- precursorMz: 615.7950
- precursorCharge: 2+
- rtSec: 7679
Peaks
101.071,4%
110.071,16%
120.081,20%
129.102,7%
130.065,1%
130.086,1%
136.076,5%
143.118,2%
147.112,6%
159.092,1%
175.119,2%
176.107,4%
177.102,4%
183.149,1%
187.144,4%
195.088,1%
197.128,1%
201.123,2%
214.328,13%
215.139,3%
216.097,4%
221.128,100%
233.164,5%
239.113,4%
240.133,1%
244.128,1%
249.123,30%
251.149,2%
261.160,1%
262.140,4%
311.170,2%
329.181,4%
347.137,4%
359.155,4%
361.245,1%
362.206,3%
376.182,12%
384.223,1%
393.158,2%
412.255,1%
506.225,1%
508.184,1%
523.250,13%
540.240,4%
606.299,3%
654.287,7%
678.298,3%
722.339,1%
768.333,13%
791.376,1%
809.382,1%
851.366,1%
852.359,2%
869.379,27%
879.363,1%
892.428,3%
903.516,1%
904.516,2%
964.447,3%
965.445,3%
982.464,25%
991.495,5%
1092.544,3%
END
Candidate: TFLTNMFNDK, 99%
Monoisotopic mass: 1229.5751 Da; Error: +0.3 ppm; Intensity explained: 77%; Observed mass: 1229.575 Da
What each peak is: {"a2": 221.13, "b2": 249.12, "y7": 869.38, "y8": 982.46, "imm. F": 120.08, "y6": 768.33, "y4": 523.25, "y3": 376.18, "y5": 654.29, "y1-H2O": 129.10, "y1": 147.11, "int. FL-CO": 233.16, "int. TN": 216.10, "int. LT-CO": 187.14, "y3-NH3": 359.16, "int. TNM": 347.14, "y2": 262.14, "int. LTN": 329.18, "y8-NH3": 965.45, "y8-H2O": 964.45, "int. LT": 215.14, "b3": 362.21, "int. LTN-H2O": 311.17, "y7-NH3": 852.36, "int. NMF": 393.16, "y1-NH3": 130.09, "int. MFND": 508.18, "y2-H2O": 244.13, "y7-H2O": 851.37, "y4-NH3": 506.23, "int. LT-H2O": 197.13, "int. FL": 261.16}

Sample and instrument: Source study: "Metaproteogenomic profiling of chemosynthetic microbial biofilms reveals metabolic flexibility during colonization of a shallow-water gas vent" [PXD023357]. Sample details: organism: microbial mat metagenome (Epsilon- and Gammaproteobacteria); material: filamentous microbial biofilm; setting: shallow-water marine gas vent, about 3 m depth; extract: total protein, Laemmli buffer and urea, in-gel trypsin digest; method: label-free nanoLC-MS/MS, C18, Q Exactive HF, data-dependent acquisition. The protein sample was treated with trypsin for digestion.